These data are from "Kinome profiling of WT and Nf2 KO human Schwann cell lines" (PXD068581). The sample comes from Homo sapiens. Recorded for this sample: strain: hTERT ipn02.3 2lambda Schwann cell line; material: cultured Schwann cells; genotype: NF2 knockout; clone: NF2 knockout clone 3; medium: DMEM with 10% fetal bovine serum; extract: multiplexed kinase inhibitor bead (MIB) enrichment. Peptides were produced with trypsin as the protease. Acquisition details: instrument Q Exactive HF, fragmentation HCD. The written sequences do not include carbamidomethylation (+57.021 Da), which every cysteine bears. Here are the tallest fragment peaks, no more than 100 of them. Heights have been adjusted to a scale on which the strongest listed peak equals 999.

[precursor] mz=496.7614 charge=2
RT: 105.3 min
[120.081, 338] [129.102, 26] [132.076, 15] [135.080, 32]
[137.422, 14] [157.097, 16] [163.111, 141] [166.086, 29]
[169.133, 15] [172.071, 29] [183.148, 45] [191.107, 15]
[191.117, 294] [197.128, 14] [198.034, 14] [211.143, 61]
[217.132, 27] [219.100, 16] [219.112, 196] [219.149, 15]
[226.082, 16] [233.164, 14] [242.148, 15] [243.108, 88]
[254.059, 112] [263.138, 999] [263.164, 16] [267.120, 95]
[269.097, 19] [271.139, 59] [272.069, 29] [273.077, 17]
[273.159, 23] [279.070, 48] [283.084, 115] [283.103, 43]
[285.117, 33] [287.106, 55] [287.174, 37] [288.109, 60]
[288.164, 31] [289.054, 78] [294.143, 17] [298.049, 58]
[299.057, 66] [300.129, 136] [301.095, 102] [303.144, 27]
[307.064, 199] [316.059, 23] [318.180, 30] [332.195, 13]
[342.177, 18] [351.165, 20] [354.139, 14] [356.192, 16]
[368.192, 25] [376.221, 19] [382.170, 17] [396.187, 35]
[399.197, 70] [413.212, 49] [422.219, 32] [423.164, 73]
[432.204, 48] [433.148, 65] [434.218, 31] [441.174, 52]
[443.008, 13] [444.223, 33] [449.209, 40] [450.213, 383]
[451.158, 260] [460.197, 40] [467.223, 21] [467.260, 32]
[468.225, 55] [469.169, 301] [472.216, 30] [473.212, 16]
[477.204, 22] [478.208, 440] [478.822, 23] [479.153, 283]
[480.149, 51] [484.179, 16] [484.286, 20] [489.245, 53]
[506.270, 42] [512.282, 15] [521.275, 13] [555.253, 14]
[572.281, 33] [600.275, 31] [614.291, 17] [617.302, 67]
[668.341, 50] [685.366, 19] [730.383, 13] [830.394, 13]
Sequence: AFVGNQLPF
Chance of being right: 99%
Modified residues: none
Chemical formula: C48H69N11O12
Intensity explained: 34%
Backbone bonds with an ion: 6 of 8
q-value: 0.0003
Neutral mass: 991.508 Da
Peptide ends: one end was not made by the enzyme
Assignments:
imm F	120.081
y(1)	166.086
a(2)	191.117
b(2)	219.112
y(2)	263.138
internal-VGN	271.139
internal-GNQ	300.129
b(3)	318.180
internal-NQL	356.192
y(3)	376.221
internal-VGNQ	399.197
internal-GNQL	413.212
b(5)-NH3	472.216
b(5)	489.245
b(6)-NH3	600.275
b(6)	617.302
b(7)	730.383